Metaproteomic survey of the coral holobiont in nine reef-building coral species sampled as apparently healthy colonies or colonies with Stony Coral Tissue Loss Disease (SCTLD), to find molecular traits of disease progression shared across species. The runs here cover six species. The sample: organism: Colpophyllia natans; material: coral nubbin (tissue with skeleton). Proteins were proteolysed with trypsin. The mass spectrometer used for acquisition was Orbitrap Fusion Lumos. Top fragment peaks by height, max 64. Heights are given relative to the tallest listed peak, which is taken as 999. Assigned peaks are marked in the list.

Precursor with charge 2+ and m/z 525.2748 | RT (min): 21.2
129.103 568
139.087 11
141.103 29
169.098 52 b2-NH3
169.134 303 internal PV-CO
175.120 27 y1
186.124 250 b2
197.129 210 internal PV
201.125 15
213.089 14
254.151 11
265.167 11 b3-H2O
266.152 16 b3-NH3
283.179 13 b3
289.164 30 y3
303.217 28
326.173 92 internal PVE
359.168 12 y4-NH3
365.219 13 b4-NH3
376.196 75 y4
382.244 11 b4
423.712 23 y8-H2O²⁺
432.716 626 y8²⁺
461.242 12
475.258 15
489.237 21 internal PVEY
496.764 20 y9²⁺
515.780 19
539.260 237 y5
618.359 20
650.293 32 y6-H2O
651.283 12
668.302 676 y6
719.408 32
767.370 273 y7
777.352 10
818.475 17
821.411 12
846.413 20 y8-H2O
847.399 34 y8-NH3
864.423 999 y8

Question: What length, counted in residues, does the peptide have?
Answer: 10 residues in total.

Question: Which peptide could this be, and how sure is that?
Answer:
  GKPVEYSGGR 99%

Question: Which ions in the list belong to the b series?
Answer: b2, b3 and b4.

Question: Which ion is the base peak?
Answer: The ion observed at m/z 864.423 is y8. It represents the last 8 residues (PVEYSGGR), charge 1+.

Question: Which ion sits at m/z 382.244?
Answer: m/z 382.244 is due to b4, that is, the first 4 residues (GKPV), charge 1+.

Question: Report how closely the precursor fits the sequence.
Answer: Against the calculated m/z of 525.2724, the error is +4.7 ppm.